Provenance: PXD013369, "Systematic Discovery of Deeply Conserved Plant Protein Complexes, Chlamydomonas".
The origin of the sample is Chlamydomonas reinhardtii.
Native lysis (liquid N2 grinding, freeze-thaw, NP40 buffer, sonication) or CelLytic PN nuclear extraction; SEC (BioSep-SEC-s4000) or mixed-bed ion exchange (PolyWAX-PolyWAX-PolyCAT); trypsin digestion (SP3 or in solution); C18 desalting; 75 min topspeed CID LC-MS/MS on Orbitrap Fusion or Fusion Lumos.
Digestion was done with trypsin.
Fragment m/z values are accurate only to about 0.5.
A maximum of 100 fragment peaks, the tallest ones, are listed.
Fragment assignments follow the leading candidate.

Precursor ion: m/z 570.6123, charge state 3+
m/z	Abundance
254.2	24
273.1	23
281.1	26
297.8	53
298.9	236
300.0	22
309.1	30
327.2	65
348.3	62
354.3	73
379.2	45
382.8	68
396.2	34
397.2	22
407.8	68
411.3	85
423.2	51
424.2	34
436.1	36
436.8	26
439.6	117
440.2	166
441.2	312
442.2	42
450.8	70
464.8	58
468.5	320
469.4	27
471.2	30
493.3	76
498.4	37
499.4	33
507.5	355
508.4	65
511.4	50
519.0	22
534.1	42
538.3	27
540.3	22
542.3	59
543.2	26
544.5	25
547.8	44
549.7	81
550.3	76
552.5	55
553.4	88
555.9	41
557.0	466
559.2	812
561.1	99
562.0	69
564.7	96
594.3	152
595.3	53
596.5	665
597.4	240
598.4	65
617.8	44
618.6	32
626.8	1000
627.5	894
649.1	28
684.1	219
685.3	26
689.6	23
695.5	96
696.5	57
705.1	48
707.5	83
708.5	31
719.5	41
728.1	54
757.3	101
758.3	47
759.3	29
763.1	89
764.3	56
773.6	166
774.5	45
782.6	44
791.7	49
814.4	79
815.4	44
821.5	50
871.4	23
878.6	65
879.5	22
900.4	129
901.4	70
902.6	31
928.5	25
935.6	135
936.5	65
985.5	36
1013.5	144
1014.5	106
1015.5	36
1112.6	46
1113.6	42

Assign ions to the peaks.
- 511.4: y4
- 707.5: y6 +PV
- 821.5: y8 +GG
- 411.3: y8 2+
- 878.6: y9 +G
- 439.6: y9 2+
- 935.6: y10 +G
- 468.5: y10 2+
- 549.7: y11 2+ +Y
- 626.8: y13 2+ +PG
- 684.1: y14 2+ +N
- 763.1: y16 2+ +SA
- 273.1: b3 +QGS
- 441.2: b5-NH3
- 594.3: b7-H2O
- 757.3: b8-H2O
- 773.6: b17-H2O 2+
- 564.7: p-H2O 3+
- 442.2: b5-NH3 13C
- 708.5: y6 13C
- 879.5: y9 13C
- 936.5: y10 13C

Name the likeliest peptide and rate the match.
QGSANPGYGGGGPVNLHK, probability 99%